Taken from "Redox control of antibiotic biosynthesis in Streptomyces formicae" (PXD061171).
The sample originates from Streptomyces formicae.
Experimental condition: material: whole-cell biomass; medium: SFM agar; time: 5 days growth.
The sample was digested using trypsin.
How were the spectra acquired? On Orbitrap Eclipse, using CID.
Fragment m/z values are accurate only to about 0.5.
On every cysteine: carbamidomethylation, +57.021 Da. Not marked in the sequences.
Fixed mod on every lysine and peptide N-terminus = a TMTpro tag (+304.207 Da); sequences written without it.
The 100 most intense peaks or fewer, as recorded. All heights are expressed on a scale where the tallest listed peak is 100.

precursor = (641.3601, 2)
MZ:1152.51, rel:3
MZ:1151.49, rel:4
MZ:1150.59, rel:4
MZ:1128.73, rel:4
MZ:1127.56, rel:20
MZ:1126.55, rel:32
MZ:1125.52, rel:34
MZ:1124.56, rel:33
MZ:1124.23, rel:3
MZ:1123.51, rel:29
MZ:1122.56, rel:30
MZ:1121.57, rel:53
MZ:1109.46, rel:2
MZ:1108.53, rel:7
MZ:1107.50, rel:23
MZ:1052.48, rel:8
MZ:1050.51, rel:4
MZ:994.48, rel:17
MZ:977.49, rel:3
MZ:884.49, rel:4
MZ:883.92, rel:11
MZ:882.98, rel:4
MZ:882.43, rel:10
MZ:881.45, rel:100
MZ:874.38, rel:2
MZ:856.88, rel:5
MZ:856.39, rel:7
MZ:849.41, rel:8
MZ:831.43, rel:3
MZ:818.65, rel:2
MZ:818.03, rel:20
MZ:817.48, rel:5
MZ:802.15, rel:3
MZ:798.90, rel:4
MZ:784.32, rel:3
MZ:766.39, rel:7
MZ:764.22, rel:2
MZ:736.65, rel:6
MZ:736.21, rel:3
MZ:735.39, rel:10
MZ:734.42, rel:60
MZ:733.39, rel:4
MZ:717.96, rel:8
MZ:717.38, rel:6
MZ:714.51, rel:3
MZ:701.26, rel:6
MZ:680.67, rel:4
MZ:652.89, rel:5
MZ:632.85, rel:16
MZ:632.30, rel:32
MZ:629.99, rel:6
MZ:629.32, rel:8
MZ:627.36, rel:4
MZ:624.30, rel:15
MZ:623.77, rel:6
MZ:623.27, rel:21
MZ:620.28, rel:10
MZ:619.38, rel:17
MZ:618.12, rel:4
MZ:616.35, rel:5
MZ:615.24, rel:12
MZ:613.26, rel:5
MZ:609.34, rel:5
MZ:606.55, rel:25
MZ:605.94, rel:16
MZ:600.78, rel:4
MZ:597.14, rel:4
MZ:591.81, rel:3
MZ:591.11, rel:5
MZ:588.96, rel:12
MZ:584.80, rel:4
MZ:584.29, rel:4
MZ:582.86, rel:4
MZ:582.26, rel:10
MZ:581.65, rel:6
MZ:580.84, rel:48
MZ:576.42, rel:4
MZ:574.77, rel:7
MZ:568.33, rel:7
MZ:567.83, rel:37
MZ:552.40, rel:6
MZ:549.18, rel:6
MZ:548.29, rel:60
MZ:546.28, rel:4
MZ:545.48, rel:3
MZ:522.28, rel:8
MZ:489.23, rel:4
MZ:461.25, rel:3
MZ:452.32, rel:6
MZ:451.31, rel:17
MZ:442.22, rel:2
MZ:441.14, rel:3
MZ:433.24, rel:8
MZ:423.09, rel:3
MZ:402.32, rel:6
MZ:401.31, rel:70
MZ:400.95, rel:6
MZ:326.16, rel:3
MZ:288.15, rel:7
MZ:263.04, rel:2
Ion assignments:
* 288.15 = y2 +LR
* 401.31 = y3 +L
* 734.42 = y6 +AFD
* 849.41 = y7 +D
* 433.24 = b1 +Q
* 548.29 = b2 +D
* 619.38 = b3 +A
* 766.39 = b4 +F
* 881.45 = b5 +D
* 994.48 = b6 +L
* 1107.50 = b7 +L
* 717.38 = y6-NH3
* 831.43 = y7-H2O
* 977.49 = b6-NH3
* 632.30 = p-H2O(2+)
* 402.32 = y3 M+1
* 549.18 = b2 M+1
* 735.39 = y6 M+1
* 882.43 = b5 M+1
* 1108.53 = b7 M+1
First choice: QDAFDLLR
Reliability: secure, 99%
Modifications: only the fixed ones
Calculated mass: 1280.7049 Da
Matched intensity: 38%
Cleavages seen: 7 of 7
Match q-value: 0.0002
Protein's organism: Streptomyces formicae
Observed mass: 1280.706 Da